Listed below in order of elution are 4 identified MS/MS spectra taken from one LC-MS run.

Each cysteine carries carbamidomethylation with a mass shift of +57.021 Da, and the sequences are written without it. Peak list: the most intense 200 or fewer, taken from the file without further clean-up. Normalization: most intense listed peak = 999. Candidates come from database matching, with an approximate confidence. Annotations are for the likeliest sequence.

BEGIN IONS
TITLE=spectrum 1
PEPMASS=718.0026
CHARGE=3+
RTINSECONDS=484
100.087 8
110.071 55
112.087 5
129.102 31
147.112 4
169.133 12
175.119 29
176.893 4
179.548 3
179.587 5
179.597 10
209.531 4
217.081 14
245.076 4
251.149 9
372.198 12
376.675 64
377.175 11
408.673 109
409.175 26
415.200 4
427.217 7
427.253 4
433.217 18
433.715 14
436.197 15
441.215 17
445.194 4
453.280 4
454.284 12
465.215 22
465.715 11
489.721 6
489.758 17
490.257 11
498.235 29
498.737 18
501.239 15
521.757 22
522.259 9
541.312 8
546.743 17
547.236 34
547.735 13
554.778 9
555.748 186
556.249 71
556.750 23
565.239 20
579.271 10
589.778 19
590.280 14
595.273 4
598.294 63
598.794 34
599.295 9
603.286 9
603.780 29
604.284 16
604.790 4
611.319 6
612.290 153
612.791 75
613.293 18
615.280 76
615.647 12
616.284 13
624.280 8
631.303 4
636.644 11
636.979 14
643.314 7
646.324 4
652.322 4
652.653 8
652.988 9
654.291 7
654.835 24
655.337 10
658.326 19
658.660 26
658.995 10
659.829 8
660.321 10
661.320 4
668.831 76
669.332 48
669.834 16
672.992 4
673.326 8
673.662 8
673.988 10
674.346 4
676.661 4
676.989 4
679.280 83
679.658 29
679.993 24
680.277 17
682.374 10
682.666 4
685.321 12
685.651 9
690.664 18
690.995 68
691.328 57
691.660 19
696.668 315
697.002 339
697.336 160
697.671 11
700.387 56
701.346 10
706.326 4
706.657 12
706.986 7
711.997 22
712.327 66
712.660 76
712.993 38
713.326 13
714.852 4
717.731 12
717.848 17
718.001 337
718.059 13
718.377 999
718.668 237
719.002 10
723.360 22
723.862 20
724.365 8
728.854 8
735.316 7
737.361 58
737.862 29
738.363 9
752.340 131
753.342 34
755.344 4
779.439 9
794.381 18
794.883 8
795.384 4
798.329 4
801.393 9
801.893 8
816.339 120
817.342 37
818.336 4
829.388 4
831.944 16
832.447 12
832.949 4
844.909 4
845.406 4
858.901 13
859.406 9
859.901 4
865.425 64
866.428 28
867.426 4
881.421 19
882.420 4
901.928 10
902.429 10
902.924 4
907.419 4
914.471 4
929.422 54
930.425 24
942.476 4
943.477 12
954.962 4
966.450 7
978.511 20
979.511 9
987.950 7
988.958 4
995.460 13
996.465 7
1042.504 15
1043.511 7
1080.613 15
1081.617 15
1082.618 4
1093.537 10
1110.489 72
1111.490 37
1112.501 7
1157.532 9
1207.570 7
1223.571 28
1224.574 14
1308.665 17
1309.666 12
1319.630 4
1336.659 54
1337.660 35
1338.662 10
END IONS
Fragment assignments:
y1: 175.12
y3: 436.20
y4: 565.24
y5: 679.28
y6: 816.34
y6 2+: 408.67
y7: 929.42
y7 2+: 465.22
y8: 1042.50
y8 2+: 521.76
y9: 1157.53
y9 2+: 579.27
y12 2+: 755.34
y15 3+: 636.64
y16 3+: 679.66
b2: 245.08
b5: 643.31
b7: 881.42
b7 2+: 441.22
b8: 995.46
b8 2+: 498.24
b9: 1110.49
b9 2+: 555.75
b10: 1223.57
b10 2+: 612.29
b11: 1336.66
b11 2+: 668.83
b12 2+: 737.36
b13 2+: 794.38
b14 2+: 858.90
y3-CH4SO: 372.20
y4-CH4SO: 501.24
y5-CH4SO: 615.28
y6-CH4SO: 752.34
y6-H2O: 798.33
y6-CH4SO 2+: 376.68
y7-CH4SO: 865.43
y7-CH4SO 2+: 433.22
y8-CH4SO: 978.51
y8-CH4SO 2+: 489.76
y9-CH4SO: 1093.54
y10-CH4SO: 1207.57
b8-NH3 2+: 489.72
b9-H2O 2+: 546.74
b10-H2O 2+: 603.29
b10-NH3 2+: 603.78
b11-NH3: 1319.63
b11-H2O 2+: 659.83
b11-NH3 2+: 660.32
b12-NH3 2+: 728.85
b15-NH3 2+: 907.42
a2: 217.08
a11: 1308.67
p-CH4SO 3+: 696.67
p-H2O 3+: 712.00
p-NH3 3+: 712.33
p 3+: 718.00
IH internal: 251.15
immonium H: 110.07
immonium R-NH3: 112.09
y6-CH4SO 2+ isotope: 377.18
y6 2+ isotope: 409.18
y7-CH4SO 2+ isotope: 433.72
y7 2+ isotope: 465.72
y8-CH4SO 2+ isotope: 490.26
b8 2+ isotope: 498.74
y8 2+ isotope: 522.26
b9 2+ isotope: 556.25
b9 2+ 2nd isotope: 556.75
b10-NH3 2+ isotope: 604.28
b10-NH3 2+ 2nd isotope: 604.79
b10 2+ isotope: 612.79
b10 2+ 2nd isotope: 613.29
y5-CH4SO isotope: 616.28
y15 3+ isotope: 636.98
b11 2+ isotope: 669.33
b11 2+ 2nd isotope: 669.83
y16 3+ isotope: 679.99
y5 isotope: 680.28
p-CH4SO 3+ isotope: 697.00
p-CH4SO 3+ 2nd isotope: 697.34
p-CH4SO 3+ 3rd isotope: 697.67
p-NH3 3+ isotope: 712.66
p-NH3 3+ 2nd isotope: 712.99
p-NH3 3+ 3rd isotope: 713.33
b12 2+ isotope: 737.86
b12 2+ 2nd isotope: 738.36
y6-CH4SO isotope: 753.34
b13 2+ isotope: 794.88
b13 2+ 2nd isotope: 795.38
y6 isotope: 817.34
b14 2+ isotope: 859.41
b14 2+ 2nd isotope: 859.90
y7-CH4SO isotope: 866.43
y7-CH4SO 2nd isotope: 867.43
b7 isotope: 882.42
y7 isotope: 930.43
y8-CH4SO isotope: 979.51
b8 isotope: 996.47
y8 isotope: 1043.51
b9 isotope: 1111.49
b9 2nd isotope: 1112.50
b10 isotope: 1224.57
a11 isotope: 1309.67
b11 isotope: 1337.66
b11 2nd isotope: 1338.66
Proposed peptide: DENKRTHNDIIHNENM[+15.9949]R
Certainty: 99%
Alternative assignments: none
Mods: oxidation on M16 | Monoisotopic mass: 2150.9876 Da | Intensity explained: 64% | Order not fixed by the main ion series: N3-R5, T6-H7, N15-M16

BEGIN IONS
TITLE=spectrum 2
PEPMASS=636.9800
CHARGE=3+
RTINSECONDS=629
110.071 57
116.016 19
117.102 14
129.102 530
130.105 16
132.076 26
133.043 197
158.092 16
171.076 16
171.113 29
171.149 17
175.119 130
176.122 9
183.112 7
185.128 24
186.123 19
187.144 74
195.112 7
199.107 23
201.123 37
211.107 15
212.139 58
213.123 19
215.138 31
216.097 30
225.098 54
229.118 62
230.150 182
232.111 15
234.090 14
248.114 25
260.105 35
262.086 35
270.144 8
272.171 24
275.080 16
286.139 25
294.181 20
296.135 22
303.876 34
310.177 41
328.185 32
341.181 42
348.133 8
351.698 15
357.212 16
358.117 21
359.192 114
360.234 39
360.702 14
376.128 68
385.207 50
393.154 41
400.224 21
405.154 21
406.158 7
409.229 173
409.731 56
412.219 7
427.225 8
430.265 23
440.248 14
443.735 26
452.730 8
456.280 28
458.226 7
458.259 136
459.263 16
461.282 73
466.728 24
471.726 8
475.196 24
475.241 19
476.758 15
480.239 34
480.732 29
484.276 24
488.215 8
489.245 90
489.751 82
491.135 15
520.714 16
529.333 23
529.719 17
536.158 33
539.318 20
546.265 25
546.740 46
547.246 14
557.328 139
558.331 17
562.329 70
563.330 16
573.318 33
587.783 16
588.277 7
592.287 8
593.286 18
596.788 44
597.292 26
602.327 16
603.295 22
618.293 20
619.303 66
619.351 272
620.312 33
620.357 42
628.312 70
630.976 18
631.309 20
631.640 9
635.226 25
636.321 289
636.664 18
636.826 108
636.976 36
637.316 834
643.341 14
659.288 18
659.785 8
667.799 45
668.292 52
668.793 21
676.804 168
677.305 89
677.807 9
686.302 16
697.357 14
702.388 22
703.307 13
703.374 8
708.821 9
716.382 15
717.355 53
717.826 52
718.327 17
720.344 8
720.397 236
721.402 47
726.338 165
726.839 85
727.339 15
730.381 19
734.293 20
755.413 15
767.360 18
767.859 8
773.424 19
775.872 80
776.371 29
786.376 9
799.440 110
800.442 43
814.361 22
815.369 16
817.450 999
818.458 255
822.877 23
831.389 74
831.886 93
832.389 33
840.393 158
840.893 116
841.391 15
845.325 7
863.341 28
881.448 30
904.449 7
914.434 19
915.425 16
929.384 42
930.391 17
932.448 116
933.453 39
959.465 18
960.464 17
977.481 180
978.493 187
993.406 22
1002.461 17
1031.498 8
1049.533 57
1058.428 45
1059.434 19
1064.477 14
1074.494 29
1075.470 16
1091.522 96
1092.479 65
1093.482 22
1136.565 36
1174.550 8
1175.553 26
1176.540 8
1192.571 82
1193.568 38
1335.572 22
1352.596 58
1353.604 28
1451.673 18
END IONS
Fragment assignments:
y1: 175.12
y3: 360.23
y4: 461.28
y5: 562.33
y6: 619.35
y6 2+: 310.18
y7: 720.40
y7 2+: 360.70
y8: 817.45
y8 2+: 409.23
y9: 977.48
y9 2+: 489.25
y10: 1091.52
y10 2+: 546.27
y11: 1192.57
y11 2+: 596.79
y12: 1352.60
y12 2+: 676.80
y13: 1451.67
y13 2+: 726.34
y14 2+: 775.87
y15 2+: 840.39
y16 2+: 904.45
y16 3+: 603.30
b2: 230.15
b3: 359.19
b4: 458.26
b5: 557.33
b6: 717.36
b8: 932.45
b8 2+: 466.73
b9: 1092.48
b9 2+: 546.74
y1-NH3: 158.09
y6-NH3: 602.33
y7-H2O: 702.39
y7-NH3: 703.37
y7-H2O 2+: 351.70
y8-H2O: 799.44
y8-H2O 2+: 400.22
y9-H2O: 959.47
y9-H2O 2+: 480.24
y9-NH3 2+: 480.73
y10-NH3: 1074.49
y11-H2O: 1174.55
y11-NH3: 1175.55
y11-H2O 2+: 587.78
y11-NH3 2+: 588.28
y12-NH3: 1335.57
y12-H2O 2+: 667.80
y12-NH3 2+: 668.29
y13-NH3 2+: 717.83
y14-NH3 2+: 767.36
y15-H2O 2+: 831.39
y15-NH3 2+: 831.89
b2-H2O: 212.14
b2-NH3: 213.12
b3-H2O: 341.18
b4-H2O: 440.25
b5-H2O: 539.32
b8-H2O: 914.43
b8-NH3: 915.43
a4: 430.27
a5: 529.33
a9: 1064.48
p-H2O 3+: 630.98
p 3+: 636.98
PT-CO internal: 171.11
GK internal: 186.12
PT internal: 199.11
EV-CO internal: 201.12
EV-H2O internal: 211.11
TN internal: 216.10
EV internal: 229.12
VC-CO internal: 232.11
CT-CO internal: 234.09
VC internal: 260.11
CT internal: 262.09
NC internal: 275.08
EVV internal: 328.19
KEV internal: 357.21
CTN-H2O internal: 358.12
CTN internal: 376.13
KEVV internal: 456.28
PTGTT internal: 458.23
VCTN internal: 475.20
EVVC internal: 488.22
CTNC internal: 536.16
immonium C(cam): 133.04
y1 isotope: 176.12
y8 2+ isotope: 409.73
b4 isotope: 459.26
y9 2+ isotope: 489.75
b9 2+ isotope: 547.25
b5 isotope: 558.33
y5 isotope: 563.33
y11 2+ isotope: 597.29
y6 isotope: 620.36
p-H2O 3+ isotope: 631.31
p-H2O 3+ 2nd isotope: 631.64
y12-NH3 2+ isotope: 668.79
y12 2+ isotope: 677.31
y12 2+ 2nd isotope: 677.81
y13-NH3 2+ isotope: 718.33
y7 isotope: 721.40
y13 2+ isotope: 726.84
y13 2+ 2nd isotope: 727.34
y14-NH3 2+ isotope: 767.86
y14 2+ isotope: 776.37
y8-H2O isotope: 800.44
y8 isotope: 818.46
y15-NH3 2+ isotope: 832.39
y15 2+ isotope: 840.89
y15 2+ 2nd isotope: 841.39
b8 isotope: 933.45
y9-H2O isotope: 960.46
b9 isotope: 1093.48
y11 isotope: 1193.57
y12 isotope: 1353.60
Proposed peptide: TKEVVCTNCPTGTTGKR
Certainty: 99%
Alternative assignments: none
Mods: only the fixed ones | Monoisotopic mass: 1907.9193 Da | Intensity explained: 66% | Order not fixed by the main ion series: G15-K16

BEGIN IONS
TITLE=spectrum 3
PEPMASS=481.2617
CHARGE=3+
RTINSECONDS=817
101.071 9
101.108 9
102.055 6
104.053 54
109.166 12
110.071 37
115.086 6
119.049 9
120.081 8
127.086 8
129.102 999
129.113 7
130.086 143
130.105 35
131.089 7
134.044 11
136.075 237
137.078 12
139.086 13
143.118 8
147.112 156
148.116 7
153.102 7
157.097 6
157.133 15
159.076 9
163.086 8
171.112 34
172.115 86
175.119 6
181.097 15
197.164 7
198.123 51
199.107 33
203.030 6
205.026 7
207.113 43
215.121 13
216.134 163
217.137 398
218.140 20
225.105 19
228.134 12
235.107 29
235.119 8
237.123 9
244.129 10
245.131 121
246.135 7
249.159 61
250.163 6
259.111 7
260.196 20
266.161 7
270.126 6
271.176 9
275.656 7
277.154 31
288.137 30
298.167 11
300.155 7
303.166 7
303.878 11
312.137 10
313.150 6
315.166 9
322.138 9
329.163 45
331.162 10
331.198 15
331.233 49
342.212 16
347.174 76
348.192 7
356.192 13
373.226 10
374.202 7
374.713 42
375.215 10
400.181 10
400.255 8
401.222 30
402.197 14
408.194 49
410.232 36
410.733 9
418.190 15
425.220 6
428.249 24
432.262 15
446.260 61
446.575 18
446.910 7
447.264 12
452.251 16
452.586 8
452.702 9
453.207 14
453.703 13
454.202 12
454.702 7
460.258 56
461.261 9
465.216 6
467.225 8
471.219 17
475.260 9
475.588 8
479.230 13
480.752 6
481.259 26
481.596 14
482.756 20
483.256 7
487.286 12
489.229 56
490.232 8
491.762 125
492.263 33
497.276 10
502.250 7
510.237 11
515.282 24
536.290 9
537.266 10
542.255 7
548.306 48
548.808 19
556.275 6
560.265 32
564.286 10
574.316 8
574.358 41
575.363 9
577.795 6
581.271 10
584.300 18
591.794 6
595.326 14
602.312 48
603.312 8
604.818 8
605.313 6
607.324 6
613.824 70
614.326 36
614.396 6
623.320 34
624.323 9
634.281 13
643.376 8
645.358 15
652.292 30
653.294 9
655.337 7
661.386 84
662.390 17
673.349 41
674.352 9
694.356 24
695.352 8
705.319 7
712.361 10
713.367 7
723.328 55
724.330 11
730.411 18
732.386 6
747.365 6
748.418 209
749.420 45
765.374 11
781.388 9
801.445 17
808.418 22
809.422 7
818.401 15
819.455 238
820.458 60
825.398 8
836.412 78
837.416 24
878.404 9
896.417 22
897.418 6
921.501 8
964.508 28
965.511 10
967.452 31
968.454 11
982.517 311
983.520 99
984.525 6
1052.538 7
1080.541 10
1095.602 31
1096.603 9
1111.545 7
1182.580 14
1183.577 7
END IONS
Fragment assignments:
y1: 147.11
y2: 260.20
y3: 331.23
y4: 446.26
y5: 574.36
y6: 661.39
y6 2+: 331.20
y7: 748.42
y7 2+: 374.71
y8: 819.46
y8 2+: 410.23
y9: 982.52
y9 2+: 491.76
y10: 1095.60
y10 2+: 548.31
y11 2+: 613.82
y12 3+: 452.25
b2: 216.13
b3: 347.17
b4: 460.26
b5: 623.32
b6: 694.36
b7: 781.39
b10: 1111.55
b10 2+: 556.28
b11: 1182.58
b11 2+: 591.79
y1-H2O: 129.10
y1-NH3: 130.09
y4-H2O: 428.25
y4-NH3 2+: 215.12
y6-H2O: 643.38
y7-H2O: 730.41
y8-H2O: 801.45
y8-H2O 2+: 401.22
y9-H2O: 964.51
y11-H2O 2+: 604.82
b2-H2O: 198.12
b2-NH3: 199.11
b3-H2O: 329.16
a4: 432.26
a5: 595.33
p-H2O 3+: 475.26
p-NH3 3+: 475.59
p 3+: 481.26
AS internal: 159.08
YA-CO internal: 207.11
MI-CO internal: 217.14
YA internal: 235.11
KD internal: 244.13
MI internal: 245.13
IY-CO internal: 249.16
IY internal: 277.15
DAI internal: 300.16
SSK internal: 303.17
SKD-H2O internal: 313.15
KDA internal: 315.17
YAS internal: 322.14
SKD internal: 331.16
IYA internal: 348.19
KMI internal: 373.23
ASSK internal: 374.20
SKDA internal: 402.20
MIY internal: 408.19
SSKD internal: 418.19
MIYA internal: 479.23
KMIY internal: 536.29
immonium K: 101.11
immonium M: 104.05
immonium Y: 136.08
y1-H2O isotope: 130.11
y1-NH3 isotope: 131.09
immonium Y isotope: 137.08
y1 isotope: 148.12
MI-CO internal isotope: 218.14
MI internal isotope: 246.14
IY-CO internal isotope: 250.16
y7 2+ isotope: 375.22
y8 2+ isotope: 410.73
y4 isotope: 447.26
y12 3+ isotope: 452.59
b4 isotope: 461.26
p 3+ isotope: 481.60
y9 2+ isotope: 492.26
y10 2+ isotope: 548.81
y5 isotope: 575.36
y11 2+ isotope: 614.33
b5 isotope: 624.32
y6 isotope: 662.39
y7 isotope: 749.42
y8 isotope: 820.46
y9-H2O isotope: 965.51
y9 isotope: 983.52
y9 2nd isotope: 984.53
y10 isotope: 1096.60
b11 isotope: 1183.58
Proposed peptide: SKMIYASSKDAIK
Certainty: 99%
Alternative assignments: none
Mods: none | Monoisotopic mass: 1440.7647 Da | Intensity explained: 78% | Order not fixed by the main ion series: none

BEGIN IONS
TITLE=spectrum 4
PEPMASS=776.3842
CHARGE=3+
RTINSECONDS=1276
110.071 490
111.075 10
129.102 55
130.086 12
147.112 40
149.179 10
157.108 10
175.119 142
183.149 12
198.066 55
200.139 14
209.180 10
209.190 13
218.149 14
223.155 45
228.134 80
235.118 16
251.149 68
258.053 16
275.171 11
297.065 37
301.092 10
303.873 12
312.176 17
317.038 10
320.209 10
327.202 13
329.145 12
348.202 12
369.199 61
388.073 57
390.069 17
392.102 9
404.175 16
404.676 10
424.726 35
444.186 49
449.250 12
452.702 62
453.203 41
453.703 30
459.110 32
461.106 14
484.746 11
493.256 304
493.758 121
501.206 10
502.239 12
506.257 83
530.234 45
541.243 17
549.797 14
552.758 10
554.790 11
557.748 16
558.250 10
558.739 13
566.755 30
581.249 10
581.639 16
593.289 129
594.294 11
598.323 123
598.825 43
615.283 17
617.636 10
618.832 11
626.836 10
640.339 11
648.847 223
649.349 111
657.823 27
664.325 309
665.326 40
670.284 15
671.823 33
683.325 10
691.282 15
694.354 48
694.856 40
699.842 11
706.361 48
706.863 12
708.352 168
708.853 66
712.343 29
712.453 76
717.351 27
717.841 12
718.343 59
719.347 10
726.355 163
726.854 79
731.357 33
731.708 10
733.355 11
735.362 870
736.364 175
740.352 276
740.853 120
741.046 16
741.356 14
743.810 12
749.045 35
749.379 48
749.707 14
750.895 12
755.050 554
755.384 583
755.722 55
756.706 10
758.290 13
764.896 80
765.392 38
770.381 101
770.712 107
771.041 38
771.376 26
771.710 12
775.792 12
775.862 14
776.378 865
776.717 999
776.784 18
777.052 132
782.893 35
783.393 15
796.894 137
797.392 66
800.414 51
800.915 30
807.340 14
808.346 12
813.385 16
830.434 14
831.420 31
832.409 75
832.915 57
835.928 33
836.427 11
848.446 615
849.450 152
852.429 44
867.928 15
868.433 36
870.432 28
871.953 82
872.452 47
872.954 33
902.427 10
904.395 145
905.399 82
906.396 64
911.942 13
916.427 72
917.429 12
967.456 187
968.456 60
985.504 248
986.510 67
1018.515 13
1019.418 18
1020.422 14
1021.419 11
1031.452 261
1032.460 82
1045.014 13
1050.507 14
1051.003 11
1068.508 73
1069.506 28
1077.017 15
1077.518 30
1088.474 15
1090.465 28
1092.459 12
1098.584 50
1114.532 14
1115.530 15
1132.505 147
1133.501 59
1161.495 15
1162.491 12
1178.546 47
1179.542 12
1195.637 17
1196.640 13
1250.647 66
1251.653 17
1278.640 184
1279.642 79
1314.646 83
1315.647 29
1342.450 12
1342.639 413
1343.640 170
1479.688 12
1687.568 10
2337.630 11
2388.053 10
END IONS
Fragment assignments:
y1: 175.12
y2: 312.18
y3: 369.20
y4: 506.26
y5: 593.29
y6: 664.33
y7: 735.36
y8: 848.45
y8 2+: 424.73
y9: 985.50
y9 2+: 493.26
y10: 1098.58
y10 2+: 549.80
y11: 1195.64
y11 2+: 598.32
y12 2+: 648.85
y13 2+: 706.36
y16 2+: 870.43
y19 2+: 1050.51
b2: 228.13
b3: 327.20
b8: 916.43
b9: 1031.45
b10: 1132.51
b10 2+: 566.76
b11 2+: 615.28
b12: 1342.64
b12 2+: 671.82
b13: 1479.69
b13 2+: 740.35
b14 2+: 796.89
b15 2+: 832.41
b16 2+: 867.93
b20 2+: 1077.02
y1-H2O: 157.11
y7-H2O: 717.35
y8-H2O: 830.43
y8-NH3: 831.42
y9-NH3 2+: 484.75
y12-NH3 2+: 640.34
y19-CH4SO 2+: 1018.52
b8-CH4SO: 852.43
b9-CH4SO: 967.46
b10-H2O 2+: 557.75
b12-CH4SO: 1278.64
b20-NH3 2+: 1068.51
a2: 200.14
a12: 1314.65
p-CH4SO 3+: 755.05
p-H2O 3+: 770.38
p 3+: 776.38
LH-CO internal: 223.16
LH internal: 251.15
PLH internal: 348.20
TPLH internal: 449.25
immonium H: 110.07
immonium H isotope: 111.08
y9 2+ isotope: 493.76
b10-H2O 2+ isotope: 558.25
y5 isotope: 594.29
y11 2+ isotope: 598.83
y12 2+ isotope: 649.35
y6 isotope: 665.33
y13 2+ isotope: 706.86
y7 isotope: 736.36
b13 2+ isotope: 740.85
b13 2+ 2nd isotope: 741.36
p-CH4SO 3+ isotope: 755.38
p-CH4SO 3+ 2nd isotope: 755.72
p-H2O 3+ isotope: 770.71
p-H2O 3+ 2nd isotope: 771.04
p-H2O 3+ 3rd isotope: 771.38
p 3+ isotope: 776.72
p 3+ 2nd isotope: 777.05
b14 2+ isotope: 797.39
b15 2+ isotope: 832.92
y8 isotope: 849.45
b8 isotope: 917.43
b9-CH4SO isotope: 968.46
y9 isotope: 986.51
b9 isotope: 1032.46
y19 2+ isotope: 1051.00
b20 2+ isotope: 1077.52
b10 isotope: 1133.50
y11 isotope: 1196.64
b12-CH4SO isotope: 1279.64
a12 isotope: 1315.65
b12 isotope: 1343.64
Proposed peptide: INVM[+15.9949]NRGDDTPLHLAASHGHR
Certainty: 99%
Alternative assignments: none
Mods: oxidation on M4 | Monoisotopic mass: 2326.1349 Da | Intensity explained: 78% | Order not fixed by the main ion series: I1-N2, M4-N5, R6-D8

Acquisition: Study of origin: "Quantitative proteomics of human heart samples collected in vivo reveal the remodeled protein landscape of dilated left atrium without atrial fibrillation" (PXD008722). The origin of the sample is Homo sapiens. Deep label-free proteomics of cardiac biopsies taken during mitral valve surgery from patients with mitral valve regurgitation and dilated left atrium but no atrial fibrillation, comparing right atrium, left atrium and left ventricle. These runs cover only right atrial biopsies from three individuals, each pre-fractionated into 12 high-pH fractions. Tissue homogenized, TCA precipitated, reduced/alkylated, Lys-C/trypsin in-solution digest, C18 SepPak desalting, high-pH reversed-phase prefractionation into 12 fractions; nano-LC C18 1 h gradient, Q Exactive HF, positive ESI, data-dependent Top12 HCD. The sample: material: right atrium biopsy; clinical group: mitral valve regurgitation; fraction: 11. Protease for the digest: trypsin. Acquired with HCD fragmentation.